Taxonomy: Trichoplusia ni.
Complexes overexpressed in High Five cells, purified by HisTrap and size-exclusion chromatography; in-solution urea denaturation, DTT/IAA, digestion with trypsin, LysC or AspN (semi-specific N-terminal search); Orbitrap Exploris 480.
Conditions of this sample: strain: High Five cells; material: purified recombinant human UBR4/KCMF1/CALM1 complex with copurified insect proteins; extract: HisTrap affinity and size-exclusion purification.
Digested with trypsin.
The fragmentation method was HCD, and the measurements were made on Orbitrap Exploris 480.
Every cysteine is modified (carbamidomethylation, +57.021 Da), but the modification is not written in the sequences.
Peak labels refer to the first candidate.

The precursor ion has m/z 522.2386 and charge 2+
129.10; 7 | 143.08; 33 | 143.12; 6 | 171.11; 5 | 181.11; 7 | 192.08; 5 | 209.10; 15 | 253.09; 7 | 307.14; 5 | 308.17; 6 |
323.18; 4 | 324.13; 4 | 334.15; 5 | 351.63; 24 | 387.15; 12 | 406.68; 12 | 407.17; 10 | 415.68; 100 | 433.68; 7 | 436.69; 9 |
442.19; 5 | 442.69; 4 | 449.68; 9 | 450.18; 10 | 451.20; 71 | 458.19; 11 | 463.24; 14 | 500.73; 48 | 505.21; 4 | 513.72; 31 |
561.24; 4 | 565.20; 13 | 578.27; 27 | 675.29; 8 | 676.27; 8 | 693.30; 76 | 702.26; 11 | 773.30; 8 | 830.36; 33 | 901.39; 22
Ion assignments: 307.14: y2, 463.24: y3, 578.27: y4, 693.30: y5, 830.36: y6, 415.68: y6++, 901.39: y7, 451.20: y7++, 143.08: b1, 129.10: y1-H2O, 561.24: y4-NH3, 675.29: y5-H2O, 676.27: y5-NH3, 406.68: y6-H2O++, 407.17: y6-NH3++, 442.19: y7-H2O++, 442.69: y7-NH3++, 323.18: a3, 513.72: precursor-NH3++, 181.11: int. AH-CO, 209.10: int. AH, 253.09: int. HD, 324.13: int. AHD
Proposed peptide: [Carbamyl]-VAHDDRCK - probable, 90%
Modifications: carbamylation on the N-terminus
Chemical formula: C40H66N16O15S
Monoisotopic mass: 1042.4614 Da
Mass error: +1.2 ppm
Matched intensity: 73%
Backbone bonds with an ion: 6 of 7